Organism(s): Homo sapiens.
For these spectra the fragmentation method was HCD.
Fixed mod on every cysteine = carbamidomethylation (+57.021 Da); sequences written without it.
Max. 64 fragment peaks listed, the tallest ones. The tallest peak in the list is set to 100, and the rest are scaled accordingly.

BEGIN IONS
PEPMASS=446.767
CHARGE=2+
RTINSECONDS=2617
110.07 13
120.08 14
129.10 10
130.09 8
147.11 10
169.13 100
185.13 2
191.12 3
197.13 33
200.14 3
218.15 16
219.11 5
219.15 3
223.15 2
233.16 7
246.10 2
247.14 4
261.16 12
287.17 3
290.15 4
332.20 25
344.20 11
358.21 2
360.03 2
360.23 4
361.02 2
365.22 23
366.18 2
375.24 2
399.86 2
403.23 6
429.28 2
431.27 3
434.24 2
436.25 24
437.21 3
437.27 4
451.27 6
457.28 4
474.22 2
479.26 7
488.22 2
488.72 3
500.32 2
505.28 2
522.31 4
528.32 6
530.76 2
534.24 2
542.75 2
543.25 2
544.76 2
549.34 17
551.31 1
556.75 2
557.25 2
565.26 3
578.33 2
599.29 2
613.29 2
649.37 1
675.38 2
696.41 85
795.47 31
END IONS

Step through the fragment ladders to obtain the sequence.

From precursor m/z 446.767 and charge 2+, the neutral mass comes to 891.519 Da.

Reading from the C-terminal end, the y series starts at water plus a proton (19.018):
y1 147.11: +128.09 = K
y2 218.15: +71.04 = A
y3 365.22: +147.07 = F
y4 436.25: +71.03 = A
y5 549.34: +113.09 = L/I
y6 696.41: +147.07 = F
y7 795.47: +99.06 = V
Mass difference, last y ion to MH+: 97.06 = P

b series from the N-terminal end, starting value H+ (1.007):
b2 197.13: +196.12 = a gap that fits P + V (order open)
b3 344.20: +147.07 = F
b4 457.28: +113.08 = L/I
b5 528.32: +71.04 = A
b6 675.38: +147.06 = F
(MH+ - H2O) less the final b ion: 199.14 = a gap that fits A + K (order open)

Calculated mass 891.522 Da; matched peptide PVFLAFAK. Note that the steps do not separate L from I.

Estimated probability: 0.99
Peak assignments:
ion	m/z
y_1	147.11
y_2	218.15
y_3	365.22
y_4	436.25
y_5	549.34
y_6	696.41
y_7	795.47
b_2	197.13
b_3	344.20
b_4	457.28
b_5	528.32
b_6	675.38
y_1-18	129.10
y_1-17	130.09
y_2-18	200.14
a_2	169.13
a_4	429.28
int(LA)	185.13
int(AF-28)	191.12
int(AF)	219.11
int(VF-28)	219.15
int(FL-28)	233.16
int(VF)	247.14
int(FL)	261.16
int(AFA)	290.15
int(FLA)	332.20
int(VFL)	360.23
int(LAFA)	403.23
int(VFLA)	431.27
int(FLAF)	479.26
imm F	120.08